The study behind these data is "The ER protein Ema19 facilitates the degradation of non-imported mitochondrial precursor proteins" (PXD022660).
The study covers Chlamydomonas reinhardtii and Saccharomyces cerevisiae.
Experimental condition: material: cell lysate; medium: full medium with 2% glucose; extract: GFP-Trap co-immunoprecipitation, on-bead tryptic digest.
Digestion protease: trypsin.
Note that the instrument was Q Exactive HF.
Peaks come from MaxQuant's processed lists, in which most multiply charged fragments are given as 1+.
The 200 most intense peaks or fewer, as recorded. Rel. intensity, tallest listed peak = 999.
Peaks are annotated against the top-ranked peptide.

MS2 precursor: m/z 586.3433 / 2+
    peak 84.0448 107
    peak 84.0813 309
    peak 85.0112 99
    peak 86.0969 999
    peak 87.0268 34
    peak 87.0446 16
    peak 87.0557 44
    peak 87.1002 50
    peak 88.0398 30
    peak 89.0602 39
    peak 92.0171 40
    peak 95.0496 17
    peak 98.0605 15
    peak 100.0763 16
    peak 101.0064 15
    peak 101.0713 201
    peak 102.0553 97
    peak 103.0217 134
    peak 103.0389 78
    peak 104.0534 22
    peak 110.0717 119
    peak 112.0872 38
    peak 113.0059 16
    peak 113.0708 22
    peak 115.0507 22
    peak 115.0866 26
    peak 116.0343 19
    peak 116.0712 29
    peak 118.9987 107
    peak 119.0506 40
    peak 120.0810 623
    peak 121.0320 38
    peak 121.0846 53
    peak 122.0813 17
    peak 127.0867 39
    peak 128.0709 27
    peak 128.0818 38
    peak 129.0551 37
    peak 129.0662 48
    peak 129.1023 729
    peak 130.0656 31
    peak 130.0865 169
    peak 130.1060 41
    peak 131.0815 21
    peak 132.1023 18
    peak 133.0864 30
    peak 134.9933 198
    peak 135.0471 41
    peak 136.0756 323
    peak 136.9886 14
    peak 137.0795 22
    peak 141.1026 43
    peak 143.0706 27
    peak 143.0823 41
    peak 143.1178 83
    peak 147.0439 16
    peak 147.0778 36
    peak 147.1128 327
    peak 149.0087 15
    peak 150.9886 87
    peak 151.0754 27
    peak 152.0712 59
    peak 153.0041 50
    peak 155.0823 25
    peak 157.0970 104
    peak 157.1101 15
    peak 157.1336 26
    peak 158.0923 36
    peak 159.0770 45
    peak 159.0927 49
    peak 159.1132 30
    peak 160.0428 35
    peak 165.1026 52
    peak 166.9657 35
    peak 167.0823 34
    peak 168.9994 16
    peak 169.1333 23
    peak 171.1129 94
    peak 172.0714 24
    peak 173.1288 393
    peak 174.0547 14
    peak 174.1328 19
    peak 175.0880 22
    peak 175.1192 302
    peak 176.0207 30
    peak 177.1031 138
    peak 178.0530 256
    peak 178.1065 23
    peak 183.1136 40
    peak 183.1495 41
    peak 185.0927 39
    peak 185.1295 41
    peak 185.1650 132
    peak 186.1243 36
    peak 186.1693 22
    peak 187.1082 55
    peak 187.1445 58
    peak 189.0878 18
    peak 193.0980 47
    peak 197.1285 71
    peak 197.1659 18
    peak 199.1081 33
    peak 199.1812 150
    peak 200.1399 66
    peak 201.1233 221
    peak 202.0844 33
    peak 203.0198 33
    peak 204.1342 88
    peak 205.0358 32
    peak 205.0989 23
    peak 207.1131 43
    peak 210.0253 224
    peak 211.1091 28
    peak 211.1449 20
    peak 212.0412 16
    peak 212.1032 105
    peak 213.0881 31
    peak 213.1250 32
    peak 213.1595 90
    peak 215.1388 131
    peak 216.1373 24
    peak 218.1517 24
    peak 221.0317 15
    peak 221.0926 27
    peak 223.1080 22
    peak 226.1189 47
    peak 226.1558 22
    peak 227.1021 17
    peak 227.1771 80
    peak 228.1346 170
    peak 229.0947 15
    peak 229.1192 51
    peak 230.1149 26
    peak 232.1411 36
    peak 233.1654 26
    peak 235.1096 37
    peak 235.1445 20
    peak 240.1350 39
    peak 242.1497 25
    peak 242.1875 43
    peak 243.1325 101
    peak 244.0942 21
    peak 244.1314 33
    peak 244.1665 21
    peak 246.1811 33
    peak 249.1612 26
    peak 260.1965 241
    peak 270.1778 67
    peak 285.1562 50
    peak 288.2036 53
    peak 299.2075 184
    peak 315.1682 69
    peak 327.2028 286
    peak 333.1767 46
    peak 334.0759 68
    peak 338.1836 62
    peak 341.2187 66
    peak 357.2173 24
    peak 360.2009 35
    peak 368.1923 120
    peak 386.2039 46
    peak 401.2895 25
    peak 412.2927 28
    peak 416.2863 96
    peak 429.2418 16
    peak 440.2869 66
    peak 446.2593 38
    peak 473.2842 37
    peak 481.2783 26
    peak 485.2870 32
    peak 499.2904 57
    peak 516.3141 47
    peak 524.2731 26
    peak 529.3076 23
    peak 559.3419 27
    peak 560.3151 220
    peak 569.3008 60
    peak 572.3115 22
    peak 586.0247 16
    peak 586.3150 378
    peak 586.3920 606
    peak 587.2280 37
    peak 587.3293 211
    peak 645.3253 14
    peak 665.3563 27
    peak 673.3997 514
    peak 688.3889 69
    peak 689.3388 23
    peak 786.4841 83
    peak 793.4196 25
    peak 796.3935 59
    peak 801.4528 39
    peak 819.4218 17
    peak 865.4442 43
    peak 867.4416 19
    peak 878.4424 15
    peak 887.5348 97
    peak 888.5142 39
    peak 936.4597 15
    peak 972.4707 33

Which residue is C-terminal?
That is arginine (R).

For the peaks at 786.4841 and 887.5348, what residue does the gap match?
Between the peaks lies a gap of 101.0507, matching threonine (T), for which the residue mass is 101.0477.

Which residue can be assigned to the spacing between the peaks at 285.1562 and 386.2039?
The spacing comes out at 101.0477. That corresponds to threonine (T), residue mass 101.0477.

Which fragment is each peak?
  84.0448 imm(Q-17)
  86.0969 imm(L/I)
  101.0713 imm(Q)
  112.0872 imm(R-17)
  129.1023 a2
  130.1060 a2 isotope
  157.0970 b2
  157.1101 y1-18
  158.0923 y1-17
  175.1192 y1
  232.1411 y2
  285.1562 b3
  360.2009 y3
  368.1923 b4-18
  386.2039 b4
  473.2842 y4
  481.2783 b5-18
  499.2904 b5
  560.3151 y5
  673.3997 y6
  786.4841 y7
  887.5348 y8

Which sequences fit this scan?
GVQTIISLQGR (confidence 99%)

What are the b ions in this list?
b2, b3, b4 and b5.

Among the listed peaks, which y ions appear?
y1, y2, y3, y4, y5, y6, y7 and y8.

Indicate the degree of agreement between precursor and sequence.
From the calculated m/z, 586.3433, an error of 0.0 ppm follows.

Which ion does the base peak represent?
That peak, m/z 86.0969, is imm(L/I): the immonium ion of leucine or isoleucine.